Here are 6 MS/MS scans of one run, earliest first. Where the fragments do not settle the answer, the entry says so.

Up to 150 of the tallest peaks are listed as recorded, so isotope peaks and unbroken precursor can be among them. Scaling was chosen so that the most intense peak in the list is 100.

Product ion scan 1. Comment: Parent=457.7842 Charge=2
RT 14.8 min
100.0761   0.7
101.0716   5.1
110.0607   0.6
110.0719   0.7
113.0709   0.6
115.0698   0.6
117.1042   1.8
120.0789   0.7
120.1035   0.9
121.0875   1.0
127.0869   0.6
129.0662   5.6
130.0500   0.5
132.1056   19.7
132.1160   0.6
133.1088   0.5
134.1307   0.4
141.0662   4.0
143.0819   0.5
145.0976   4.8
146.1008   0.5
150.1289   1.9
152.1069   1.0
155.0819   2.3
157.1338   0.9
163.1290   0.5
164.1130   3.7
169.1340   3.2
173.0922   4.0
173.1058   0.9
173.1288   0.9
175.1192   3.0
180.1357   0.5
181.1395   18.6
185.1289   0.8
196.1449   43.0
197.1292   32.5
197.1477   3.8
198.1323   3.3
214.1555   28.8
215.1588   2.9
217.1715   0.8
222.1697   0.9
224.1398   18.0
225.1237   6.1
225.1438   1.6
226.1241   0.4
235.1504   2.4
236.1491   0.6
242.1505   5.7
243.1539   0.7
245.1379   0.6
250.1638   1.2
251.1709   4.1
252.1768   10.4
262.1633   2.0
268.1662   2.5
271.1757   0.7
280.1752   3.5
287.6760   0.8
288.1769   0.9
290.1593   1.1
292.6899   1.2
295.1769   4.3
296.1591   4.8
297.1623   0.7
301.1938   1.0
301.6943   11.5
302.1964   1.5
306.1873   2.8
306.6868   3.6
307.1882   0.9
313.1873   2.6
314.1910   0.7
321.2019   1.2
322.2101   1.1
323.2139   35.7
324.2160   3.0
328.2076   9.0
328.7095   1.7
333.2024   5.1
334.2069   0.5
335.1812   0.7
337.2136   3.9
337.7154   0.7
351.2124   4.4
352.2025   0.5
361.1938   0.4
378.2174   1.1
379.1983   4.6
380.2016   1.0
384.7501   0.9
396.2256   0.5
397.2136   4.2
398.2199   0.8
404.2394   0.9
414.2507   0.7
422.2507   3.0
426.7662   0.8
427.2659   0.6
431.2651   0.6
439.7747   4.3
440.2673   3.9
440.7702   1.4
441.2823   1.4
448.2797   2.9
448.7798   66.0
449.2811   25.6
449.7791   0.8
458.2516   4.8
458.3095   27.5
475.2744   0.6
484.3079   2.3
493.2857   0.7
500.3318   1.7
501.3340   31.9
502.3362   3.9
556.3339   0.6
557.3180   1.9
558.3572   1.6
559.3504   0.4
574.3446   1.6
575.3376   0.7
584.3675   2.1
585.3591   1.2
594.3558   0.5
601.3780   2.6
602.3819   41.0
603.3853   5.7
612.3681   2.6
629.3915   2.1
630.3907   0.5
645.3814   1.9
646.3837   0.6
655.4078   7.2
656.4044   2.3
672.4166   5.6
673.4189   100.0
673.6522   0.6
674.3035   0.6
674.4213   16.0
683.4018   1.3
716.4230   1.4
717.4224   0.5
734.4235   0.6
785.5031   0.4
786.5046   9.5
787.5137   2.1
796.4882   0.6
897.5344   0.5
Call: QIAKLWR, 0.95
Intensity explained: 47%
Ions assigned: 673.4189 = y5, 448.7798 = prec-18^2, 602.3819 = y4, 214.1555 = a2, 449.2811 = prec-18^2+i, 224.1398 = b2-18, 674.4213 = y5+i, 301.6943 = y4^2, 786.5046 = y6, 225.1237 = b2-17, 603.3853 = y4+i, 242.1505 = b2, 101.0716 = a1, 296.1591 = b3-17, 295.1769 = b3-18, 337.2136 = y5^2, 175.1192 = y1, 215.1588 = a2+i, 313.1873 = b3, 584.3675 = y4-18, 787.5137 = y6+i, 225.1438 = b2-18+i, 302.1964 = y4^2+i, 441.2823 = b4, 585.3591 = y4-17, 157.1338 = int. IA-28, 449.7791 = prec-18^2+2i, 185.1289 = int. IA, 297.1623 = b3-17+i, 314.1910 = b3+i, 337.7154 = y5^2+i, 243.1539 = b2+i

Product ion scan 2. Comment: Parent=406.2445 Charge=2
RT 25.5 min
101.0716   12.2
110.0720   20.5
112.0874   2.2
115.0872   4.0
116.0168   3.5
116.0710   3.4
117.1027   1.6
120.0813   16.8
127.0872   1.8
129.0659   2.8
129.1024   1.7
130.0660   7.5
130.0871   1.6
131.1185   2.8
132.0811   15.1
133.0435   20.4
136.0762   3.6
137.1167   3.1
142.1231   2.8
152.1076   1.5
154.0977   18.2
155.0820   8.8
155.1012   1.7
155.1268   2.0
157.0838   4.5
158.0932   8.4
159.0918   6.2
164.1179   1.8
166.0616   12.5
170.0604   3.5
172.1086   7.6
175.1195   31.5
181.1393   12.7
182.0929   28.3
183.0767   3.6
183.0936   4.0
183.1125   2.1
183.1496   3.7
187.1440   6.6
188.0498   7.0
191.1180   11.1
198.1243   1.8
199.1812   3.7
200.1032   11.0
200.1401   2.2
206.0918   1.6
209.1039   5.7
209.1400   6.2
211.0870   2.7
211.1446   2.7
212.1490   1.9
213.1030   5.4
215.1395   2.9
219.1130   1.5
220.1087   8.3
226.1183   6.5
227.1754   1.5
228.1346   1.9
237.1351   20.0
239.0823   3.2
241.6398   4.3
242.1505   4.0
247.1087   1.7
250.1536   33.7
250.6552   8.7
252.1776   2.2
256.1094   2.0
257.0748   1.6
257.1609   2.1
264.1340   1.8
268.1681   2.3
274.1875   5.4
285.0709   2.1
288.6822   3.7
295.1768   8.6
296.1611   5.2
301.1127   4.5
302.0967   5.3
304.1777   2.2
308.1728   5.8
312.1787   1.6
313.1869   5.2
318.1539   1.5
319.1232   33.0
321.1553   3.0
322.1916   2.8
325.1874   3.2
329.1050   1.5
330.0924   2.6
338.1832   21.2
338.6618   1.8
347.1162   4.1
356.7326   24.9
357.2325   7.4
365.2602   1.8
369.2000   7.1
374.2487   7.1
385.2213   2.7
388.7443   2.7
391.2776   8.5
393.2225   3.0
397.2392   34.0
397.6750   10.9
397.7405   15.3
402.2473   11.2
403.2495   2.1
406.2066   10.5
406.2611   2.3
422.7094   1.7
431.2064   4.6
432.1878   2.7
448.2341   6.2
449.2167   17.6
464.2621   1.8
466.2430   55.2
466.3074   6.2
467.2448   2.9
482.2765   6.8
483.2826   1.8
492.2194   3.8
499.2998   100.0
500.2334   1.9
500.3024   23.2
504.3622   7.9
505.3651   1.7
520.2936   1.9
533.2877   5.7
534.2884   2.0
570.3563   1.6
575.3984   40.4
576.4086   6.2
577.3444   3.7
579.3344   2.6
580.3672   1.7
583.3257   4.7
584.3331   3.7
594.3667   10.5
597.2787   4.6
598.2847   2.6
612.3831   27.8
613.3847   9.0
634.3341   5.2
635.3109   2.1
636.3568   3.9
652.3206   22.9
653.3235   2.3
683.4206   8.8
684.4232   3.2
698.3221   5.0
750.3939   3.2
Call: QALPQVR, 0.99
Intensity explained: 36%
Ions assigned: 499.2998 = y4, 397.2392 = prec-18^2, 250.1536 = y4^2, 175.1195 = y1, 182.0929 = b2-18, 612.3831 = y5, 500.3024 = y4+i, 397.7405 = prec-18^2+i, 101.0716 = a1, 402.2473 = y3, 200.1032 = b2, 613.3847 = y5+i, 683.4206 = y6, 250.6552 = y4^2+i, 295.1768 = b3-18, 158.0932 = y1-17, 172.1086 = a2, 482.2765 = y4-17, 274.1875 = y2, 296.1611 = b3-17, 313.1869 = b3, 241.6398 = y4-17^2, 183.0767 = b2-17, 325.1874 = int. PQV, 684.4232 = y6+i, 385.2213 = y3-17, 112.0874 = R-17 immonium, 257.1609 = y2-17, 403.2495 = y3+i, 520.2936 = b5-18, 483.2826 = y4-17+i

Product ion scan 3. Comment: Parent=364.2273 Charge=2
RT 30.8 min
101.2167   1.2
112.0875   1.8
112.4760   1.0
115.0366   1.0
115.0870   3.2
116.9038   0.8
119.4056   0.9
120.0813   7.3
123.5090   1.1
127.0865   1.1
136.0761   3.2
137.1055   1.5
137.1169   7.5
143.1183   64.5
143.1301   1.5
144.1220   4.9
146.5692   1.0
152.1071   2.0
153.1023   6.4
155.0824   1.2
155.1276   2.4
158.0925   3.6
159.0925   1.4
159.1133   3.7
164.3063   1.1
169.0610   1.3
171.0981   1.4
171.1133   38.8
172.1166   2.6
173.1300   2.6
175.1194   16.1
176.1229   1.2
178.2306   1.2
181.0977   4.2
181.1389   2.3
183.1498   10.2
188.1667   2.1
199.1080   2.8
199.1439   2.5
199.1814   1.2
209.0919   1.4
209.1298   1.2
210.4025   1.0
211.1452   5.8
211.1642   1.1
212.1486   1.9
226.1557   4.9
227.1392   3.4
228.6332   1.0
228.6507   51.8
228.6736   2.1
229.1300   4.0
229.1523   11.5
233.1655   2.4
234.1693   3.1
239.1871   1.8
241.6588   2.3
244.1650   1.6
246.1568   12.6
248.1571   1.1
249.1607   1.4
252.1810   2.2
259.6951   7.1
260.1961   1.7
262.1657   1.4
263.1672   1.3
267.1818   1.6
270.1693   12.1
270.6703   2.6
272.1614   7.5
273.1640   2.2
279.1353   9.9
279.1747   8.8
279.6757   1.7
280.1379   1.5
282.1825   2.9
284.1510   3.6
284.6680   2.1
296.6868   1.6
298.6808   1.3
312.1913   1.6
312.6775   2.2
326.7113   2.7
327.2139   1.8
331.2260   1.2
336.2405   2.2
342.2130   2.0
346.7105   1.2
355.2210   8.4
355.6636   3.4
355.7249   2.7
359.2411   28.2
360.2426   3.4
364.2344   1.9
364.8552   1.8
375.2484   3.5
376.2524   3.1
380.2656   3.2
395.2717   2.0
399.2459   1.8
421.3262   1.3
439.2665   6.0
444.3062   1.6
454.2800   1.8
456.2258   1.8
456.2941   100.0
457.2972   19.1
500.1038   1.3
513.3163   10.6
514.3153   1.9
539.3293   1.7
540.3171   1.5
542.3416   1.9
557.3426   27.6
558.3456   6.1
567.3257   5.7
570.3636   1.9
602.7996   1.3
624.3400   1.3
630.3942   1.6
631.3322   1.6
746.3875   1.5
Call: GLTPLAR, 0.98
Intensity explained: 73%
Ions assigned: 456.2941 = y4, 143.1183 = a2, 228.6507 = y4^2, 171.1133 = b2, 359.2411 = y3, 557.3426 = y5, 457.2972 = y4+i, 175.1194 = y1, 246.1568 = y2, 270.1693 = y5-18^2, 229.1523 = y4^2+i, 183.1498 = int. PL-28, 279.1747 = y5^2, 355.2210 = prec-18^2, 272.1614 = b3, 153.1023 = b2-18, 558.3456 = y5+i, 439.2665 = y4-17, 211.1452 = int. PL, 144.1220 = a2+i, 181.0977 = int. TP-18, 229.1300 = y2-17, 158.0925 = y1-17, 360.2426 = y3+i, 282.1825 = int. PLA, 199.1080 = int. TP, 355.7249 = prec-18^2+i, 326.7113 = y6-18^2, 172.1166 = b2+i, 270.6703 = y5-18^2+i, 273.1640 = b3+i, 342.2130 = y3-17, 212.1486 = int. PL+i, 327.2139 = y6-18^2+i, 112.0875 = R-17 immonium, 539.3293 = y5-18, 279.6757 = y5^2+i, 312.1913 = int. LTP, 244.1650 = a3, 540.3171 = y5-17, 176.1229 = y1+i

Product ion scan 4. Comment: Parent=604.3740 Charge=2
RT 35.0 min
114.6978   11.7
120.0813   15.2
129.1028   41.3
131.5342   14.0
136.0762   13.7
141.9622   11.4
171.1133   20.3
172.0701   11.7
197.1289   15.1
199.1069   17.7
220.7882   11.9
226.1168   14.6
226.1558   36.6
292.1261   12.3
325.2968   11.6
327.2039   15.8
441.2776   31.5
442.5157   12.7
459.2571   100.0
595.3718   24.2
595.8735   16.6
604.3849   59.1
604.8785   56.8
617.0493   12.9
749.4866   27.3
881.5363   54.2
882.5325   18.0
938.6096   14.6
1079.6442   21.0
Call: KPTPVLLPQSK, 0.90
Intensity explained: 53%
Ions assigned: 459.2571 = y4, 129.1028 = y1-18, 226.1558 = b2, 441.2776 = y8^2, 749.4866 = b7, 595.3718 = prec-18^2, 1079.6442 = y10, 171.1133 = int. PT-28, 199.1069 = int. PT, 595.8735 = prec-18^2+i, 327.2039 = b3, 197.1289 = int. PV, 226.1168 = int. PQ

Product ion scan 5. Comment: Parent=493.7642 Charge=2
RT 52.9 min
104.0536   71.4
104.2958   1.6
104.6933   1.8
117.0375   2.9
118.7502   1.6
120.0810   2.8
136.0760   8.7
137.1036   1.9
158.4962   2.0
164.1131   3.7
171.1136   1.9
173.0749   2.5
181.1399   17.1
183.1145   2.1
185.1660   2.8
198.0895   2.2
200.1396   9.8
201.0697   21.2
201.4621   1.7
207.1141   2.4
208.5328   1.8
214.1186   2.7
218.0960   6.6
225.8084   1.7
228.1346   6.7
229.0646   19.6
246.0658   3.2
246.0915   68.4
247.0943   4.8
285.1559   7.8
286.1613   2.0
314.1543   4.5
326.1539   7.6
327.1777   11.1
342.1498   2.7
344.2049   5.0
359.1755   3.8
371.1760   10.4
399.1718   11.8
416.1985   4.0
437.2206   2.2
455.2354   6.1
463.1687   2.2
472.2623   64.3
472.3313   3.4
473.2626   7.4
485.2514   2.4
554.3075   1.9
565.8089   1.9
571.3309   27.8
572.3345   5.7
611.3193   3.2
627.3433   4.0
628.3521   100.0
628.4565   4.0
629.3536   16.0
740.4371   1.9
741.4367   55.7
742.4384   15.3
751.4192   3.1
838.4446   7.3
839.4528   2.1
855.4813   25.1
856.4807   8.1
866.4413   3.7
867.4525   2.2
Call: MNLPRAER, 0.80 or another sequence or form, 0.20
Ions assigned: 628.3521 = y5, 104.0536 = M immonium, 246.0915 = b2, 741.4367 = y6, 855.4813 = y7, 229.0646 = b2-17, 629.3536 = y5+i, 742.4384 = y6+i, 200.1396 = int. NL-28, 856.4807 = y7+i, 228.1346 = int. NL, 218.0960 = a2, 247.0943 = b2+i, 359.1755 = b3, 342.1498 = b3-17, 485.2514 = prec-17^2

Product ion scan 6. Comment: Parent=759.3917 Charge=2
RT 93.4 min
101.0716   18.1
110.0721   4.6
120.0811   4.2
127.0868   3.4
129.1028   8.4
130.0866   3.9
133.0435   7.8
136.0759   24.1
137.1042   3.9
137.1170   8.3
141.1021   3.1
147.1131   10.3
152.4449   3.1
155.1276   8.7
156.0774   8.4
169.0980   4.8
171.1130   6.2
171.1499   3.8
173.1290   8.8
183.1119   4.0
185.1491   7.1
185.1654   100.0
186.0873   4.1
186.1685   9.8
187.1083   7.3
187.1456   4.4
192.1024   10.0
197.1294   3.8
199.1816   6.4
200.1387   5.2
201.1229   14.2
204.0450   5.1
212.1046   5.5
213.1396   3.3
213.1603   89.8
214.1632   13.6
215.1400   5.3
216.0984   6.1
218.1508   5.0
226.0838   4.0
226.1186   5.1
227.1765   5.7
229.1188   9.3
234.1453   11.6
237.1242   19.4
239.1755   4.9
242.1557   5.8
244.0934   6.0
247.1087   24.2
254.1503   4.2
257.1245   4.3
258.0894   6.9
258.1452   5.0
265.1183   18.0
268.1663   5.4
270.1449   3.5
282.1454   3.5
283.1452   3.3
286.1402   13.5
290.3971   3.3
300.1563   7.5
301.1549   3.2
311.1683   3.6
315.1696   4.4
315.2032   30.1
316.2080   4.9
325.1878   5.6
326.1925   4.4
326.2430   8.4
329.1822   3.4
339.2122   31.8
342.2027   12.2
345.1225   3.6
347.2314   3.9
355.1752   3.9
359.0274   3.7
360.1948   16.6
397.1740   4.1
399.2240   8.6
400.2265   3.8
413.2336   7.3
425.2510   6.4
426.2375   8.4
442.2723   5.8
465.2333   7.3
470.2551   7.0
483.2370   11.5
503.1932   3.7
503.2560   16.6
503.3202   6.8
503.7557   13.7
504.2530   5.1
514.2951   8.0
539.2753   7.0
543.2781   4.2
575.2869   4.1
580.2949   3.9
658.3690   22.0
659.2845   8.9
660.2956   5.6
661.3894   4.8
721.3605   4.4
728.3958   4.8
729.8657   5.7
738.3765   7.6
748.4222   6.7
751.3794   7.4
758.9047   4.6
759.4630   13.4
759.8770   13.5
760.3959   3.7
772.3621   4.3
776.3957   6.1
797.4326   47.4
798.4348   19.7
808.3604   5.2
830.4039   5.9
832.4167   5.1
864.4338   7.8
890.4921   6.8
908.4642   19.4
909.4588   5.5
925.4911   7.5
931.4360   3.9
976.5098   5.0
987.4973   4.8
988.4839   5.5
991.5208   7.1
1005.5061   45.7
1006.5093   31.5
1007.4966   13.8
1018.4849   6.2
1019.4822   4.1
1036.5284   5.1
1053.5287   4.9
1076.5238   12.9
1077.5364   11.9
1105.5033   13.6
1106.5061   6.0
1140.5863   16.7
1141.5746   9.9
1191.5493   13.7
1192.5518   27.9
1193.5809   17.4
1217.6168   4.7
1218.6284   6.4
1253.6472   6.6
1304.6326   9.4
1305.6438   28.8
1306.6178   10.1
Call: YTLSQQPWAQPAK, 0.99
Intensity explained: 26%
Ions assigned: 797.4326 = y7, 315.2032 = y3, 247.1087 = b2-18, 136.0759 = Y immonium, 798.4348 = y7+i, 237.1242 = a2, 908.4642 = y8-17, 101.0716 = Q immonium, 265.1183 = b2, 1140.5863 = y10, 360.1948 = b3-18, 201.1229 = y2-17, 483.2370 = int. QPWA, 147.1131 = y1, 399.2240 = y7^2, 129.1028 = y1-18, 426.2375 = y4-17, 514.2951 = y5, 925.4911 = y8, 465.2333 = b4, 1253.6472 = y11, 425.2510 = y4-18, 200.1387 = y2-18, 1036.5284 = y9-17, 218.1508 = y2, 1053.5287 = y9, 316.2080 = y3+i, 721.3605 = b6, 575.2869 = b5-18, 130.0866 = y1-17, 355.1752 = int. PWA, 329.1822 = int. LSQ

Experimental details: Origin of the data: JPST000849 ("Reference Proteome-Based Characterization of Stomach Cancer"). Source organism: Homo sapiens. Quantitative proteomic characterization of stomach (gastric) cancer cell lines using a SILAC-labelled reference proteome as an internal standard. Several gastric cancer cell lines (SNU-1, SNU-5, SNU-16, MKN-45, MKN-74) were analysed with replicates and peptide fractionation. Experimental condition: strain: MKN-74; material: cells; health: stomach cancer; fraction: fraction 7. Digestion of the proteins employed trypsin. The fragmentation method was HCD, and the measurements were made on Q Exactive.